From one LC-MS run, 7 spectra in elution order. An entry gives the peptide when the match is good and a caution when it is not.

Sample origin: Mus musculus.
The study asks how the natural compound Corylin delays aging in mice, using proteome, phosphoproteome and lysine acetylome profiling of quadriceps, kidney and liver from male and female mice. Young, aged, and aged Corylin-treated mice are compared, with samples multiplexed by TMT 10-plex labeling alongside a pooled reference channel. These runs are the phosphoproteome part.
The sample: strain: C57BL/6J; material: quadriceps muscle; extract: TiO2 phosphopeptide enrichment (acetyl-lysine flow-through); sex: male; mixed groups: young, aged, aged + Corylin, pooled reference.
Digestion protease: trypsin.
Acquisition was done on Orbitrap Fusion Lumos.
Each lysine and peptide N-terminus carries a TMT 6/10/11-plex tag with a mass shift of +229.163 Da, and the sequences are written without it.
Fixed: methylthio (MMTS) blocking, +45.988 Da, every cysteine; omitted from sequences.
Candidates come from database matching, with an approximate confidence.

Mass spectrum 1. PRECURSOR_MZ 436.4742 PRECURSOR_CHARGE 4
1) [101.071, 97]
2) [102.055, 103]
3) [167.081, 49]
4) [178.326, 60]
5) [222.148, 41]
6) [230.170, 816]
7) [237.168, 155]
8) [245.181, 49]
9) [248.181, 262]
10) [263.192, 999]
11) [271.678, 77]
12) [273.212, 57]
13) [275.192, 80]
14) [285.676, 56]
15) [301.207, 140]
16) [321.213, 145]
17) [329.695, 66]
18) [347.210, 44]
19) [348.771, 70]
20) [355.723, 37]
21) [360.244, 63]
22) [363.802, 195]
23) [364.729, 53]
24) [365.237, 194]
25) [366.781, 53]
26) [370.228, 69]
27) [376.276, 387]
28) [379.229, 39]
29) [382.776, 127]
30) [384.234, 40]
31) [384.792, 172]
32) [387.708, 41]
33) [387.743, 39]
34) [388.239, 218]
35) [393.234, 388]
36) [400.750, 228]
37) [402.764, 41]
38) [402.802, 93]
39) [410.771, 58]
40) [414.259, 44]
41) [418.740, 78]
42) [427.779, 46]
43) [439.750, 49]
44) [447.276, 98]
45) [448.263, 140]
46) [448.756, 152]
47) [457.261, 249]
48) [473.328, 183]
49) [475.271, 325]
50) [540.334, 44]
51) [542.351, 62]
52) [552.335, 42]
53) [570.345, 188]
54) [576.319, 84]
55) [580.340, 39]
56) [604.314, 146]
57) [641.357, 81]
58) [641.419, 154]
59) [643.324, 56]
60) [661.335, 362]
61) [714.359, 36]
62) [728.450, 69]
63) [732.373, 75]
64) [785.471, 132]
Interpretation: ASSEGAQGSVS[Phospho]PK
ID confidence: 99%
Molecular formula: C64[13C]8H122N17[15N]2O28P
Monoisotopic mass: 1741.8653 Da
Precursor mass error: +1.3 ppm
Protein: LIM domain-binding protein 3 (Ldb3, Q9JKS4)
Location: 169-181
Stretches of unproven order: Q7-S11
Assignments: 376.276 is y1; 473.328 is y2; 237.168 is y2 2+; 301.207 is b1; 388.239 is b2; 475.271 is b3; 604.314 is b4; 661.335 is b5; 732.373 is b6; 542.351 is y3-H3PO4; 271.678 is y3-H3PO4 2+; 641.419 is y4-H3PO4; 321.213 is y4-H3PO4 2+; 728.450 is y5-H3PO4; 364.729 is y5-H3PO4 2+; 785.471 is y6-H3PO4; 370.228 is b2-H2O; 457.261 is b3-H2O; 643.324 is b5-H2O; 714.359 is b6-H2O; 273.212 is a1; 360.244 is a2; 447.276 is a3; 576.319 is a4; 101.071 is Q immonium; 102.055 is E immonium; 230.170 is cleaved tag

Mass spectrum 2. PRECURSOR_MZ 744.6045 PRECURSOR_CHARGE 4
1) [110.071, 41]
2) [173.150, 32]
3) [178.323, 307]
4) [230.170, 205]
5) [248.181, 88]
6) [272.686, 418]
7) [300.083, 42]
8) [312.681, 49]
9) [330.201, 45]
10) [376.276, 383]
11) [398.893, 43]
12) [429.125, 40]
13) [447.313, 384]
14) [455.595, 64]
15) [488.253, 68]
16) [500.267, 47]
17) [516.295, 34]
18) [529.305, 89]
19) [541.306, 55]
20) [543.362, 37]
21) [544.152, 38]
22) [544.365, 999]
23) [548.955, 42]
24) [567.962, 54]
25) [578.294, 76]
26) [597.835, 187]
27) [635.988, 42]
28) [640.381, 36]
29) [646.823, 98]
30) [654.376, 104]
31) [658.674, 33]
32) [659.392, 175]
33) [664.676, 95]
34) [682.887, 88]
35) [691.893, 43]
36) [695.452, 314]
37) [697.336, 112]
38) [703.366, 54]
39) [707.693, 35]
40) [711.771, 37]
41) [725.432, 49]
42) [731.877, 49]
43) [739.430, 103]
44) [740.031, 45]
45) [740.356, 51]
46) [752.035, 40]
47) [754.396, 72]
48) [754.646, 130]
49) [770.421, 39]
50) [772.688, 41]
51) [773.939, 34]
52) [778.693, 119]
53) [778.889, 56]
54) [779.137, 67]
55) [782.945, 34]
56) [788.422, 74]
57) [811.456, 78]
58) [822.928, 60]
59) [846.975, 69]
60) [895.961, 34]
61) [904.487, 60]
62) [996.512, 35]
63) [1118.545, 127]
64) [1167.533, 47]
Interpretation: SNS[Phospho]KAEHLGLSGADS[Phospho]DEDPAK
ID confidence: 70%
Runners-up: S[Phospho]NSKAEHLGLSGADS[Phospho]DEDPAK - 25%
The site of the modification is ambiguous.
Protein: Protein cordon-bleu (Cobl, Q5NBX1)
Location: 258-278
Assignments (top candidate): 376.276 is y1; 447.313 is y2; 544.365 is y3; 272.686 is y3 2+; 659.392 is y4; 330.201 is y4 2+; 578.294 is b6 2+; 646.823 is b7 2+; 703.366 is b8 2+; 731.877 is b9 2+; 488.253 is b9 3+; 895.961 is b13 2+; 635.988 is b14 3+; 770.421 is y5-H2O; 500.267 is b3-H3PO4; 529.305 is b6-H3PO4 2+; 597.835 is b7-H3PO4 2+; 654.376 is b8-H3PO4 2+; 682.887 is b9-H3PO4 2+; 739.430 is b10-H3PO4 2+; 782.945 is b11-H3PO4 2+; 822.928 is b11-H2O 2+; 811.456 is b12-H3PO4 2+; 846.975 is b13-H3PO4 2+; 904.487 is b14-H3PO4 2+; 1167.533 is b18-H3PO4 2+; 740.356 is parent-NH3 4+; 110.071 is H immonium; 230.170 is cleaved tag

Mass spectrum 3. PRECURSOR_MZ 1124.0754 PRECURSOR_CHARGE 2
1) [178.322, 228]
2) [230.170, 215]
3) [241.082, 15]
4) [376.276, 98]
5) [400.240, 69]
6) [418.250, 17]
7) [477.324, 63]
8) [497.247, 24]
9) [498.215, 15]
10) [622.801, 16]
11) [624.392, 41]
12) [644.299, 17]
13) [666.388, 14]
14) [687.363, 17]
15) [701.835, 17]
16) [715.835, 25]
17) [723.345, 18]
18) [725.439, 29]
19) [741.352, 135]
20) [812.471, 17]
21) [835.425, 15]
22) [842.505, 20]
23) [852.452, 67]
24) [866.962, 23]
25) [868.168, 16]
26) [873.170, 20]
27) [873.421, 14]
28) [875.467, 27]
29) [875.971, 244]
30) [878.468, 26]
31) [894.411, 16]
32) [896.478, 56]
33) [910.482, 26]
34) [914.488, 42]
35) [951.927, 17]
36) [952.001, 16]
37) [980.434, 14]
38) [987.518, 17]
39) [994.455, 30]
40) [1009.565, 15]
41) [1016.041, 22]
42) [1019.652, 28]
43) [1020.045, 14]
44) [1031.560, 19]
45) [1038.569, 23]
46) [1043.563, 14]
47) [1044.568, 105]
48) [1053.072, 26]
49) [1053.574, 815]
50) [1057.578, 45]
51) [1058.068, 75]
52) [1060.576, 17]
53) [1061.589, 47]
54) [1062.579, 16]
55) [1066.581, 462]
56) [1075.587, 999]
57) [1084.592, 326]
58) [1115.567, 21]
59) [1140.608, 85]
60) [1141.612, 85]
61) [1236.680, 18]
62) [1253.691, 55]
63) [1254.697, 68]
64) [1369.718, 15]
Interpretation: TS[Phospho]PGRADLPGSSSTFTK
ID confidence: 75%
Runners-up: T[Phospho]SPGRADLPGSSSTFTK - 10%
The site of the modification is ambiguous.
Protein: Sorbin and SH3 domain-containing protein 2 (Sorbs2, Q3UTJ2)
Location: 357-373
Assignments (top candidate): 376.276 is y1; 477.324 is y2; 624.392 is y3; 725.439 is y4; 812.471 is y5; 1043.563 is y8; 1140.608 is y9; 1253.691 is y10; 875.467 is y15 2+; 498.215 is b2; 994.455 is b7; 866.962 is y15-NH3 2+; 400.240 is b2-H3PO4; 896.478 is b7-H3PO4; 1009.565 is b8-H3PO4; 622.801 is b10-NH3 2+; 1115.567 is parent-NH3 2+; 230.170 is cleaved tag; 1141.612 is y9 iso1; 1254.697 is y10 iso1

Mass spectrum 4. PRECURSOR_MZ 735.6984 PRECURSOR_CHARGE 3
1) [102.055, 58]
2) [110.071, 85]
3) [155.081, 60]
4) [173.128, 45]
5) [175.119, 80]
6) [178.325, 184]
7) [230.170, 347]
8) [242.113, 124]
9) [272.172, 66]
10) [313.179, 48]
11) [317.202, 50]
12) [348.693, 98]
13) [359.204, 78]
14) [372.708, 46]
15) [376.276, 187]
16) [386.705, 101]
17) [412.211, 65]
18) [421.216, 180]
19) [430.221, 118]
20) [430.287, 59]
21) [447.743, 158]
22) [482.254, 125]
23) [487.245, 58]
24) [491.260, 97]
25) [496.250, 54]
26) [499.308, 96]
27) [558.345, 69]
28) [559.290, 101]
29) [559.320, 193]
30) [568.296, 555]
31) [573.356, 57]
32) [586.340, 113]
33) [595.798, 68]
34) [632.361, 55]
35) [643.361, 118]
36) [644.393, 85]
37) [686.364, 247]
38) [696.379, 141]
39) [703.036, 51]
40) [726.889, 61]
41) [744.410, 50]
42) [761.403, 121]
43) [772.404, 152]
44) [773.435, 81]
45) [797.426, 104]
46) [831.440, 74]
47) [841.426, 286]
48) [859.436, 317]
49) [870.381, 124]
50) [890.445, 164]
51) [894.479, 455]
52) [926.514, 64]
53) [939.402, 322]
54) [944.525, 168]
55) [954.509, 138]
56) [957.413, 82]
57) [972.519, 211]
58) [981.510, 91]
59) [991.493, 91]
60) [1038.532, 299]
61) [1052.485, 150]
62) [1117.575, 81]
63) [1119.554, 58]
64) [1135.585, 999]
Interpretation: SLS[Phospho]SGESLPGSPTHSLSPR
ID confidence: 70%
Runners-up: SLSS[Phospho]GESLPGSPTHSLSPR - 25%
The site of the modification is ambiguous.
Protein: Microtubule-associated serine/threonine-protein kinase 4 (Mast4, Q811L6)
Location: 1288-1306
Assignments (top candidate): 175.119 is y1; 272.172 is y2; 359.204 is y3; 559.320 is y5; 696.379 is y6; 348.693 is y6 2+; 797.426 is y7; 894.479 is y8; 447.743 is y8 2+; 981.510 is y9; 491.260 is y9 2+; 1038.532 is y10; 1135.585 is y11; 568.296 is y11 2+; 317.202 is b1; 430.287 is b2; 870.381 is b6; 957.413 is b7; 482.254 is y9-H2O 2+; 1117.575 is y11-H2O; 559.290 is y11-H2O 2+; 499.308 is b3-H3PO4; 586.340 is b4-H3PO4; 643.361 is b5-H3PO4; 772.404 is b6-H3PO4; 859.436 is b7-H3PO4; 939.402 is b7-H2O; 972.519 is b8-H3PO4; 1052.485 is b8-H2O; 703.036 is parent-H3PO4 3+; 155.081 is internal-PG; 242.113 is internal-PGS; 102.055 is E immonium; 110.071 is H immonium; 230.170 is cleaved tag

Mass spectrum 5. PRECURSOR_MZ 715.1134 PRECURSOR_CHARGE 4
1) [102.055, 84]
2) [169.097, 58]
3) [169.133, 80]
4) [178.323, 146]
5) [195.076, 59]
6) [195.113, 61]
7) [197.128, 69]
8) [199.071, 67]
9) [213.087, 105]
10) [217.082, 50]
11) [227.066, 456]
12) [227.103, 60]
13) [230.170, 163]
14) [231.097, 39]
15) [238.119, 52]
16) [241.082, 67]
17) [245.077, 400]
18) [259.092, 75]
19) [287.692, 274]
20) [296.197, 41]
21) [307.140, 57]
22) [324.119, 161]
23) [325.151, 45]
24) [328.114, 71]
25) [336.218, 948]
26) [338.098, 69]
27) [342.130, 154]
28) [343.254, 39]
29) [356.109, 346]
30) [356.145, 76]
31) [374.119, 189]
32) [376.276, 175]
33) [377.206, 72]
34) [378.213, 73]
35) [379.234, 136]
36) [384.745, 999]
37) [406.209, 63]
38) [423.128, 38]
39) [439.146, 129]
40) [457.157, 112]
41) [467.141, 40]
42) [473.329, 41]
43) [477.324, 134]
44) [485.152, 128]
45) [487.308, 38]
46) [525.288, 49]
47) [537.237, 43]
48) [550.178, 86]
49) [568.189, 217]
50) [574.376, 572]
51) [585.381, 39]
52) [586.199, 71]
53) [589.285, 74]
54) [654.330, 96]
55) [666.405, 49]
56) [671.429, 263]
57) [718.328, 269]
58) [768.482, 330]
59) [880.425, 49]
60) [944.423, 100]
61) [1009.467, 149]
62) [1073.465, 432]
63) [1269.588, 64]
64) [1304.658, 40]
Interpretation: M[Oxidation]PDEPEEPVVTVSS[Phospho]PAVPPPTK
ID confidence: 65%
Runners-up: M[Oxidation]PDEPEEPVVTVS[Phospho]SPAVPPPTK - 20%; M[Oxidation]PDEPEEPVVT[Phospho]VSSPAVPPPTK - 15%
The site of the modification is ambiguous.
Protein: Bromodomain-containing protein 4 (Brd4, Q9ESU6)
Location: 458-479
Assignments (top candidate): 376.276 is y1; 477.324 is y2; 574.376 is y3; 287.692 is y3 2+; 671.429 is y4; 336.218 is y4 2+; 768.482 is y5; 384.745 is y5 2+; 377.206 is b1; 589.285 is b3; 718.328 is b4; 944.423 is b6; 1073.465 is b7; 1269.588 is b9; 525.288 is b3-CH4SO; 654.330 is b4-CH4SO; 880.425 is b6-CH4SO; 1009.467 is b7-CH4SO; 1304.658 is b10-CH4SO; 169.097 is internal-PA; 169.133 is internal-PV-CO; 195.113 is internal-PP; 197.128 is internal-PV; 213.087 is internal-PD; 217.082 is internal-DE-CO; 227.066 is internal-DE-H2O; 227.103 is internal-EP; 231.097 is internal-EE-CO; 241.082 is internal-EE-H2O; 245.077 is internal-DE; 259.092 is internal-EE; 296.197 is internal-PVV; 324.119 is internal-PDE-H2O; 342.130 is internal-PDE; 356.145 is internal-EPE; 423.128 is internal-SS[Phospho]PA; 102.055 is E immonium; 230.170 is cleaved tag

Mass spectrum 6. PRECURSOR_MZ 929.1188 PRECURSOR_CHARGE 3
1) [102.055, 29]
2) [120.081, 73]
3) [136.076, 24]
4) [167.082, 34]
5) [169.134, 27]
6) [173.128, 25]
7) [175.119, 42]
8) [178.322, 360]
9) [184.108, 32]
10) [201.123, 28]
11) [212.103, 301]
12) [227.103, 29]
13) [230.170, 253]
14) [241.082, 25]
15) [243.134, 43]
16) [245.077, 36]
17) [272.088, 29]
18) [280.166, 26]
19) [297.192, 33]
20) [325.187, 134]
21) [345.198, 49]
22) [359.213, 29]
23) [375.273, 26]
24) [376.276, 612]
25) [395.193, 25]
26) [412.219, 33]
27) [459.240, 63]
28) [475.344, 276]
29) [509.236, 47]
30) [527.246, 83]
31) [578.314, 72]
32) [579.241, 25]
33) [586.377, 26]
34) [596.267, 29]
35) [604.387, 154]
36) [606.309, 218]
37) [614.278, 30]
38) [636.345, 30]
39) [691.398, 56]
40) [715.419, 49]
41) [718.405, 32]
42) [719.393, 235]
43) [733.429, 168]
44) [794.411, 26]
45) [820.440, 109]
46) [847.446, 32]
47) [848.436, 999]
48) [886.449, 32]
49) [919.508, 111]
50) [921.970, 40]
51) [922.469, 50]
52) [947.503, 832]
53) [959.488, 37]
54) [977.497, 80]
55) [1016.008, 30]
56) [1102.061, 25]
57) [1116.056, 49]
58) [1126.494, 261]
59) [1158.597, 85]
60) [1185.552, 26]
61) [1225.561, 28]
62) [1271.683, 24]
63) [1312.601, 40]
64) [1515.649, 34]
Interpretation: DNFLEVPNLSDSVCEDEEVK
ID confidence: 99%
Molecular formula: C113[13C]8H191N25[15N]2O43S2
Monoisotopic mass: 2784.3240 Da
Precursor mass error: +3.8 ppm
Protein: Protein phosphatase 1 regulatory subunit 3A (Ppp1r3a, Q99MR9)
Location: 13-32
Stretches of unproven order: P7-N8, S10-D11, E15-D16
Assignments: 376.276 is y1; 475.344 is y2; 604.387 is y3; 733.429 is y4; 977.497 is y6; 1126.494 is y7; 1225.561 is y8; 1312.601 is y9; 345.198 is b1; 459.240 is b2; 606.309 is b3; 719.393 is b4; 848.436 is b5; 947.503 is b6; 1158.597 is b8; 1271.683 is b9; 586.377 is y3-H2O; 715.419 is y4-H2O; 959.488 is y6-H2O; 578.314 is a3; 691.398 is a4; 820.440 is a5; 919.508 is a6; 173.128 is internal-LS-CO; 184.108 is internal-PN-CO; 201.123 is internal-LS; 212.103 is internal-PN; 243.134 is internal-LE; 245.077 is internal-ED; 325.187 is internal-PNL; 412.219 is internal-PNLS; 527.246 is internal-PNLSD; 614.278 is internal-PNLSDS; 102.055 is E immonium; 120.081 is F immonium; 230.170 is cleaved tag

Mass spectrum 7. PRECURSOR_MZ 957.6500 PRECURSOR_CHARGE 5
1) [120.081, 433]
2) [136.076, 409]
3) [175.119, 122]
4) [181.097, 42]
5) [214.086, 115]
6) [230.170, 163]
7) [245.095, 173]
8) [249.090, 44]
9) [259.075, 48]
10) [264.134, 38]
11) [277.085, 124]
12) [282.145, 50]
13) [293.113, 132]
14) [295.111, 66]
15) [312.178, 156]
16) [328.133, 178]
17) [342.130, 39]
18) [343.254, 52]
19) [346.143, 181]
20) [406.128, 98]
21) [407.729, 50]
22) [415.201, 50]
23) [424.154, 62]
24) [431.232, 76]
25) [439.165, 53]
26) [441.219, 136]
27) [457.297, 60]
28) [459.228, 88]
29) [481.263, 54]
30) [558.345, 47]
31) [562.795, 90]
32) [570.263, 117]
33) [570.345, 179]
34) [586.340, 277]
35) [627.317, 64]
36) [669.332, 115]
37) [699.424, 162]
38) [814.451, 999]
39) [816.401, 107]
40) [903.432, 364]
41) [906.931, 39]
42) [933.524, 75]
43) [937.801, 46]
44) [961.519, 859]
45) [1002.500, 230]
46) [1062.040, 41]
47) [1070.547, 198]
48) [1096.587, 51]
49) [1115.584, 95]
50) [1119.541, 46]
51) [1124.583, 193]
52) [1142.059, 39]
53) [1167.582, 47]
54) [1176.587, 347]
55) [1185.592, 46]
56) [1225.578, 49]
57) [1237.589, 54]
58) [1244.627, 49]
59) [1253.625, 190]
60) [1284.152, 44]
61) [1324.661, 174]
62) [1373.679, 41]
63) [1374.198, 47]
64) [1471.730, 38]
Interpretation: LNEIDFYEAFM[Oxidation]EEPM[Oxidation]TIPDKPNS[Phospho]EEEIVSFVEEHR
ID confidence: 99%
Molecular formula: C203[13C]8H318N45[15N]2O73PS2
Monoisotopic mass: 4783.2004 Da
Precursor mass error: +2.8 ppm
Protein: Calsequestrin-1 (Casq1, O09165)
Location: 226-260
Stretches of unproven order: M11-I17, P18-D19, K20-E24
Assignments: 175.119 is y1; 312.178 is y2; 441.219 is y3; 570.263 is y4; 669.332 is y5; 816.401 is y6; 903.432 is y7; 1002.500 is y8; 1115.584 is y9; 1244.627 is y10; 1373.679 is y11; 1119.541 is y16 2+; 1225.578 is y18 2+; 343.254 is b1; 457.297 is b2; 586.340 is b3; 699.424 is b4; 814.451 is b5; 961.519 is b6; 1124.583 is b7; 1253.625 is b8; 1324.661 is b9; 1471.730 is b10; 1070.547 is y16-H3PO4 2+; 1176.587 is y18-H3PO4 2+; 558.345 is a3; 933.524 is a6; 1096.587 is a7; 245.095 is internal-PM[Oxidation]; 249.090 is internal-M[Oxidation]T; 259.075 is internal-M[Oxidation]E-H2O; 277.085 is internal-M[Oxidation]E; 293.113 is internal-YE; 295.111 is internal-FM[Oxidation]; 328.133 is internal-PM[Oxidation]T-H2O; 346.143 is internal-PM[Oxidation]T; 406.128 is internal-M[Oxidation]EE; 424.154 is internal-FM[Oxidation]E; 459.228 is internal-PM[Oxidation]TI; 570.345 is internal-PDK; 120.081 is F immonium; 136.076 is Y immonium; 230.170 is cleaved tag